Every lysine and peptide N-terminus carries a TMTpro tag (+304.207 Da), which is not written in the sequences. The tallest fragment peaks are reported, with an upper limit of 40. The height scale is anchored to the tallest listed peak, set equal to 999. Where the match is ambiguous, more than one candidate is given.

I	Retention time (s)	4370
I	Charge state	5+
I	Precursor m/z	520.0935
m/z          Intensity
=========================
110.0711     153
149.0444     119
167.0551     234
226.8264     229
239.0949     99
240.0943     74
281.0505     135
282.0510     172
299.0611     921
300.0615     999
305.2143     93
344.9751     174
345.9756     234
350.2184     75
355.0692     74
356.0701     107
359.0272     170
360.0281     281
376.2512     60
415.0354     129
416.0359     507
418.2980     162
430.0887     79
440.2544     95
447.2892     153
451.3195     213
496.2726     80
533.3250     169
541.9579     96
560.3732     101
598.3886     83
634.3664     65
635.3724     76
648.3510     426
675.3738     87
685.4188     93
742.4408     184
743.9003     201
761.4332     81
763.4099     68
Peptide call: IDDIVLHHVEIEHGSFK (99%)
Mods: only the fixed ones; Calculated mass: 2595.4306 Da; Mass error: +0.2 ppm; Backbone bonds with an ion: 12 of 16; Protein's organism: Bdellovibrio bacteriovorus; Observed mass: 2595.431 Da; Residues whose order the peaks leave open: V5-L6, V9-E12
What each peak is: immonium H 110.07, cleaved tag 305.21, internal VLH 350.22, b1 418.30, y5++ 440.25, y1 451.32, y10+++ 496.27, b2 533.33, y11+++ 541.96, y2 598.39, b3 648.35, y9++ 675.37, y3 685.42, y4 742.44, y10++ 743.90, b4 761.43

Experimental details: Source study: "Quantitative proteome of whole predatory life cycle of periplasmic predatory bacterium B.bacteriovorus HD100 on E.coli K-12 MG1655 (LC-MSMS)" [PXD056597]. Biological source: Bdellovibrio bacteriovorus HD100. The sample: strain: HD100 and K-12 MG1655; material: cell pellet; genotype: wild type; medium: Ca/HEPES buffer. Proteolytic enzyme: trypsin. Run on Orbitrap Fusion Lumos.